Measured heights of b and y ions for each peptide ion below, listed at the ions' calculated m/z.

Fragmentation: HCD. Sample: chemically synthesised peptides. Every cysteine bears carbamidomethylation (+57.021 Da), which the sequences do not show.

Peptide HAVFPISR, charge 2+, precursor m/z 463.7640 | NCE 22
175.119 (44) (y1)
209.103 (932) (b2)
308.172 (263) (b3)
310.182 (6) (y5++)
375.235 (5) (y3)
472.288 (240) (y4)
619.356 (441) (y5)
665.377 (19) (b6)
718.425 (999) (y6)
752.409 (21) (b7)
789.462 (555) (y7)

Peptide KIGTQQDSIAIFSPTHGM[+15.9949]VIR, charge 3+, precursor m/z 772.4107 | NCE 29
175.119 (225) (y1)
242.186 (58) (b2)
288.203 (26) (y2)
299.208 (20) (b3)
364.697 (97) (y6++)
429.719 (28) (b8++)
463.747 (256) (y8++)
486.261 (24) (b9++)
507.263 (189) (y9++)
521.780 (111) (b10++)
578.322 (49) (b11++)
580.798 (109) (y10++)
591.328 (124) (y5)
637.340 (56) (y11++)
672.858 (60) (y12++)
728.387 (99) (y6)
729.400 (47) (y13++)
771.400 (49) (b7)
772.916 (999) (y14++)
829.435 (54) (y7)
830.430 (45) (y15++)
858.432 (93) (b8)
894.459 (45) (y16++)
926.488 (349) (y8)
971.516 (106) (b9)
1013.520 (198) (y9)
1014.515 (102) (b19++)
1037.523 (87) (y19++)
1042.553 (293) (b10)
1155.637 (135) (b11)
1160.588 (159) (y10)
1302.705 (41) (b12)

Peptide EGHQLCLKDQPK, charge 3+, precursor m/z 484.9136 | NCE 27
147.113 (553) (y1)
244.166 (265) (y2)
308.177 (129) (y5++)
324.130 (287) (b3)
363.155 (116) (b6++)
364.719 (158) (y6++)
372.224 (253) (y3)
444.734 (381) (y7++)
487.251 (578) (y4)
501.276 (674) (y8++)
541.258 (507) (b9++)
565.305 (999) (y9++)
605.288 (190) (b10++)
615.346 (453) (y5)
633.835 (389) (y10++)
653.814 (168) (b11++)
725.304 (171) (b6)
728.430 (241) (y6)

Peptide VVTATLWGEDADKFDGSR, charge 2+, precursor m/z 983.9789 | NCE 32
175.119 (187) (y1)
300.192 (134) (b3)
319.172 (679) (y3)
371.229 (101) (b4)
585.361 (122) (b6)
691.802 (155) (y12++)
709.363 (392) (y6)
884.910 (136) (y16++)
895.427 (270) (y8)
1196.518 (999) (y11)
1382.597 (899) (y12)

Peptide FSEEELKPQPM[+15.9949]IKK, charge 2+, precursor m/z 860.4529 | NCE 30
147.113 (64) (y1)
235.108 (86) (b2)
275.208 (212) (y2)
364.150 (75) (b3)
388.292 (46) (y3)
493.193 (144) (b4)
493.297 (20) (y8++)
614.360 (59) (y10++)
622.235 (284) (b5)
632.380 (365) (y5)
666.811 (42) (b11++)
678.881 (88) (y11++)
735.320 (224) (b6)
743.403 (104) (y12++)
786.919 (91) (y13++)
857.491 (999) (y7)
863.415 (76) (b7)
960.467 (36) (b8)
985.586 (239) (y8)
1088.526 (163) (b9)
1098.670 (139) (y9)
1227.713 (63) (y10)
1332.614 (24) (b11)
1356.755 (47) (y11)
1445.698 (49) (b12)
1485.798 (21) (y12)

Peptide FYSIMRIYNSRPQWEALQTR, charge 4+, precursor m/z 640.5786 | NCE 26
175.119 (13) (y1)
311.139 (101) (b2)
398.171 (18) (b3)
399.702 (4) (b6++)
404.225 (8) (y3)
517.309 (7) (y4)
588.346 (13) (y5)
642.844 (7) (y10++)
683.686 (56) (y16+++)
686.360 (9) (y11++)
721.381 (72) (y17+++)
743.381 (20) (y12++)
750.392 (999) (y18+++)
804.746 (176) (y19+++)
824.913 (19) (y13++)
881.455 (7) (y14++)
911.481 (9) (b7)

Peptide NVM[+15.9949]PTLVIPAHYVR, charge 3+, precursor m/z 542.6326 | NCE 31
175.119 (50) (y1)
214.119 (196) (b2)
274.187 (15) (y2)
287.658 (71) (y4++)
323.177 (13) (y5++)
361.154 (145) (b3)
371.703 (280) (y6++)
428.245 (68) (y7++)
437.251 (57) (y3)
477.780 (26) (y8++)
534.322 (47) (y9++)
574.310 (62) (y4)
584.846 (34) (y10++)
633.372 (168) (y11++)
645.347 (71) (y5)
672.339 (45) (b6)
706.890 (65) (y12++)
742.399 (999) (y6)
771.407 (50) (b7)
855.484 (276) (y7)
954.552 (185) (y8)
1067.636 (102) (y9)
1168.684 (65) (y10)

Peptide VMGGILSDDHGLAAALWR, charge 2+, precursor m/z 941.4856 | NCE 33
175.119 (354) (y1)
231.116 (156) (b2)
288.138 (39) (b3)
345.159 (419) (b4)
361.198 (189) (y2)
458.243 (256) (b5)
474.282 (192) (y3)
497.783 (155) (y9++)
545.319 (250) (y4)
571.327 (94) (b6)
612.810 (99) (y11++)
616.357 (225) (y5)
656.326 (326) (y12++)
687.394 (431) (y6)
712.868 (534) (y13++)
769.410 (139) (y14++)
797.920 (135) (y15++)
800.478 (191) (y7)
826.431 (649) (y16++)
857.499 (758) (y8)
888.413 (94) (b9)
891.951 (298) (y17++)
994.558 (893) (y9)
1025.472 (56) (b10)
1082.494 (103) (b11)
1109.585 (361) (y10)
1195.578 (114) (b12)
1224.612 (391) (y11)
1266.615 (115) (b13)
1311.644 (999) (y12)
1337.652 (50) (b14)
1424.728 (580) (y13)
1651.855 (99) (y16)

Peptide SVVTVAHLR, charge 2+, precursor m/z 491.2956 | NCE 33
175.119 (135) (y1)
187.108 (817) (b2)
248.653 (40) (y4++)
286.176 (125) (b3)
288.203 (72) (y2)
298.187 (106) (y5++)
348.711 (231) (y6++)
387.224 (80) (b4)
398.245 (242) (y7++)
425.262 (202) (y3)
447.780 (14) (y8++)
486.292 (5) (b5)
496.299 (636) (y4)
557.329 (4) (b6)
595.367 (478) (y5)
694.388 (5) (b7)
696.415 (999) (y6)
795.484 (742) (y7)
807.472 (1) (b8)
894.552 (4) (y8)

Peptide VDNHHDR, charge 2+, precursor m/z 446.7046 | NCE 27
175.119 (711) (y1)
215.103 (133) (b2)
282.635 (315) (y4++)
290.146 (254) (y2)
329.146 (23) (b3)
339.657 (999) (y5++)
397.170 (957) (y6++)
427.205 (850) (y3)
466.204 (89) (b4)
564.264 (316) (y4)
603.263 (73) (b5)
678.307 (246) (y5)
718.290 (204) (b6)
793.334 (252) (y6)

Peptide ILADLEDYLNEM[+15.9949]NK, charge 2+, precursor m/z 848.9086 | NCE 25
147.113 (48) (y1)
227.175 (999) (b2)
261.156 (138) (y2)
298.213 (280) (b3)
408.191 (232) (y3)
413.239 (713) (b4)
526.324 (317) (b5)
537.234 (289) (y4)
642.792 (48) (y10++)
651.277 (789) (y5)
655.366 (264) (b6)
735.824 (276) (y12++)
764.361 (537) (y6)
770.393 (231) (b7)
792.367 (215) (y13++)
927.424 (480) (y7)
933.456 (260) (b8)
1042.451 (920) (y8)
1046.540 (160) (b9)
1160.583 (68) (b10)
1171.494 (991) (y9)
1284.578 (319) (y10)
1289.626 (61) (b11)
1399.605 (377) (y11)
1436.661 (26) (b12)
1470.642 (671) (y12)
1583.726 (38) (y13)

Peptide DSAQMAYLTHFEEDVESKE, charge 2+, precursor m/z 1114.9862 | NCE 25
203.066 (111) (b2)
274.103 (76) (b3)
276.155 (537) (y2)
363.187 (999) (y3)
402.162 (528) (b4)
492.230 (507) (y4)
533.202 (371) (b5)
591.298 (447) (y5)
604.240 (537) (b6)
697.806 (39) (b12++)
706.325 (254) (y6)
767.303 (360) (b7)
813.370 (117) (y13++)
819.841 (89) (b14++)
835.368 (180) (y7)
848.889 (122) (y14++)
880.387 (155) (b8)
914.409 (200) (y15++)
964.411 (218) (y8)
981.435 (93) (b9)
1013.957 (85) (y17++)
1057.473 (212) (y18++)
1111.479 (370) (y9)
1118.494 (132) (b10)
1248.538 (487) (y10)
1265.562 (156) (b11)
1349.586 (571) (y11)
1394.604 (177) (b12)
1462.670 (434) (y12)
1523.647 (157) (b13)
1625.733 (400) (y13)
1638.674 (240) (b14)
1696.770 (281) (y14)
1737.742 (275) (b15)
1827.811 (126) (y15)
1866.785 (326) (b16)
1953.817 (77) (b17)